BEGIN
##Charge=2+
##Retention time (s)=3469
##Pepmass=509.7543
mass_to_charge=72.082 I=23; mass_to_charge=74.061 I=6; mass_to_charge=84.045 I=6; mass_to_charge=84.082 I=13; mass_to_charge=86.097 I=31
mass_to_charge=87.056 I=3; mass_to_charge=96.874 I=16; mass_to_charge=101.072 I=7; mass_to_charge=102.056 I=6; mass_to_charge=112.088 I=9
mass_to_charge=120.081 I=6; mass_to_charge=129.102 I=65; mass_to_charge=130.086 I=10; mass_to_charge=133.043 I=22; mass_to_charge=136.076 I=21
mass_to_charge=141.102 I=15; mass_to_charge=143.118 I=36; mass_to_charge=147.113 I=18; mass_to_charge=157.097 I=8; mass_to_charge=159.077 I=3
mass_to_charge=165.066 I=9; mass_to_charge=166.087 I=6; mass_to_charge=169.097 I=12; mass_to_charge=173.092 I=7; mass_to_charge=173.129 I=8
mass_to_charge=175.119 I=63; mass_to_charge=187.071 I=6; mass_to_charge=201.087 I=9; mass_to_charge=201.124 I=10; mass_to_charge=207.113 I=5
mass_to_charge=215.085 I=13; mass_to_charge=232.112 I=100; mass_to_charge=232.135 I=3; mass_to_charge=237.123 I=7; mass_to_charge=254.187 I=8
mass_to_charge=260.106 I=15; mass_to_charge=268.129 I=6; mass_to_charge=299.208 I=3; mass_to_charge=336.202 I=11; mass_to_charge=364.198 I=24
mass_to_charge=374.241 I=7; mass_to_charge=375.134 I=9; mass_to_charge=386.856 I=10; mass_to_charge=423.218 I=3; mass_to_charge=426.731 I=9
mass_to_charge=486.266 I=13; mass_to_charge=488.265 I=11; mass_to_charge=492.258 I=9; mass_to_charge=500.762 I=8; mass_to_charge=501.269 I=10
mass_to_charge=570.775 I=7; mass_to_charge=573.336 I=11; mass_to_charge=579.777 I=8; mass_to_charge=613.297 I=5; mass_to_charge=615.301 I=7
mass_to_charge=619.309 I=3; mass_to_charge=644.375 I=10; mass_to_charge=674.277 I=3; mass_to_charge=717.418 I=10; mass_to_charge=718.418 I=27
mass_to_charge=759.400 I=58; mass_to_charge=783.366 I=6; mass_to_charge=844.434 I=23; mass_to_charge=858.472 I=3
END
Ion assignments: y(1) at 147.113, y(3) at 374.241, y(5) at 573.336, y(6) at 644.375, y(7) at 759.400, y(8) at 858.472, b(2) at 260.106, b(3) at 375.134, y(1)-18 at 129.102, y(1)-17 at 130.086, a(1) at 133.043, a(2) at 232.112, imm(V) at 72.082, imm(Q-17) at 84.045, imm(K-17) at 84.082, imm(L/I) at 86.097, imm(N) at 87.056, imm(Q) at 101.072
Suggested sequence: C[Carbamidomethyl]VDAAQNIK (almost certain)
Modified residues: carbamidomethylation on C1
Theoretical neutral mass: 1017.4913 Da
Error: +2.7 ppm
Bonds covered: 6 of 8
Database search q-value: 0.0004
Neutral mass: 1017.494 Da
Stretches of unproven order: A5-Q6, N7-I8

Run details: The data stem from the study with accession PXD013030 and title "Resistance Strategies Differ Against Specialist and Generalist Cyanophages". Sample details: organism: Synechococcus; treatment: cyanophage infection. The digesting enzyme was trypsin. Fragmentation: HCD; instrument: Q Exactive.